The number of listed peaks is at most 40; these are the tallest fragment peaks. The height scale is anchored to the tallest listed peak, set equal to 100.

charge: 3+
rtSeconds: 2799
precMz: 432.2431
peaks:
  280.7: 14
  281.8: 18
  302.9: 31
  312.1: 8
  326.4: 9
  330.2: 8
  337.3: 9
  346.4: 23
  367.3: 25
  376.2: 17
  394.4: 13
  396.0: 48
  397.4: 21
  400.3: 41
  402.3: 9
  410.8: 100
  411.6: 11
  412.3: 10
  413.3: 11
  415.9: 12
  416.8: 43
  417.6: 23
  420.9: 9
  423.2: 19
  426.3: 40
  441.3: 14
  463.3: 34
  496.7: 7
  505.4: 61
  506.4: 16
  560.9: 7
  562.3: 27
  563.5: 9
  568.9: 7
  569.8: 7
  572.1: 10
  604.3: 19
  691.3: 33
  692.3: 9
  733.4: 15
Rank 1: K(tmt)FVEVC(cam)QR - high, 85%
PTMs: a TMT 6/10/11-plex tag on K1 and carbamidomethylation on C6 | Formula: C54[13C]4H96N15[15N]O15S | Precursor error: +0.6 ppm | Intensity explained: 56% | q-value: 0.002 | Source protein: Acetyl-CoA synthetase (PAPYR_1269, A0ABQ8UX06) | Order not shown by the fragments: K1-F2
Interpreted peaks:
y4²⁺	281.8
b3²⁺ or y2	302.9
a1	330.2
y5²⁺	346.4
b4²⁺	367.3
y6²⁺	396.0
b5²⁺	416.8
prec-H2O³⁺	426.3
y3	463.3
b6²⁺	496.7
b2	505.4
b2 M+1	506.4
b7²⁺	560.9
y4	562.3
y4 M+1	563.5
b3	604.3
y5	691.3
y5 M+1	692.3
b4	733.4

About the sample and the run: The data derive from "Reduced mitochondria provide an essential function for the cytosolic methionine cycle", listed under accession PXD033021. The sample analysed here came from Paratrimastix pyriformis. Conditions of this sample: material: cells; tmt channels: differential centrifugation subcellular fractions (LOPIT). Cleaved with trypsin. Data were collected with CID fragmentation on Orbitrap Fusion. Fragment tolerance: 0.5 m/z.